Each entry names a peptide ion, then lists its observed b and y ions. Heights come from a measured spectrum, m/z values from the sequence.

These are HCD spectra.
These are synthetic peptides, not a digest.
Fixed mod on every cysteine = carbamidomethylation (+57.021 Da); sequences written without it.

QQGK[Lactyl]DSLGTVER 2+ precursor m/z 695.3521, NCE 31
175.119	42	y1
257.124	28	b2
304.162	28	y2
314.146	39	b3
403.230	18	y3
504.278	19	y4
514.262	3	b4
538.783	1	y9^2
561.299	100	y5
629.289	1	b5
674.383	28	y6
716.321	1	b6
761.415	80	y7
829.405	1	b7
876.442	98	y8
886.427	1	b8
1076.558	12	y9
1133.580	78	y10
1215.585	1	b11
1261.638	3	y11

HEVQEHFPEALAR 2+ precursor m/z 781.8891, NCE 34
175.119	64	y1
267.109	100	b2
366.177	33	b3
430.277	23	y4
470.754	12	y8^2
494.236	27	b4
599.304	7	y10^2
602.773	6	b10^2
623.278	36	b5
648.838	22	y11^2
656.373	97	y6
713.360	20	y12^2
760.337	15	b6
803.441	62	y7
907.406	22	b7
940.500	79	y8
1069.542	53	y9
1197.601	64	y10
1296.670	91	y11
1425.712	31	y12

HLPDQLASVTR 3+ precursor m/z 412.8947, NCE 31
175.119	62	y1
251.150	57	b2
267.156	3	y5^2
276.167	18	y2
296.148	7	b5^2
352.690	5	b6^2
375.235	27	y3
445.241	4	y8^2
462.267	82	y4
463.230	50	b4
481.259	9	b9^2
493.767	2	y9^2
531.783	1	b10^2
533.304	100	y5
591.289	88	b5
646.388	20	y6
704.373	16	b6
775.410	1	b7
862.442	1	b8

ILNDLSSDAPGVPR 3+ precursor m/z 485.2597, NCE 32
136.589	1	y2^2
175.119	39	y1
186.124	1	y3^2
227.175	23	b2
263.161	78	y5^2
272.172	17	y2
298.679	2	y6^2
341.218	3	b3
371.240	4	y3
428.262	42	y4
456.245	24	b4
525.314	100	y5
569.329	6	b5
596.352	6	y6
656.361	4	b6
711.378	3	y7
798.410	4	y8
858.420	6	b8
885.442	4	y9
929.457	1	b9
998.527	2	y10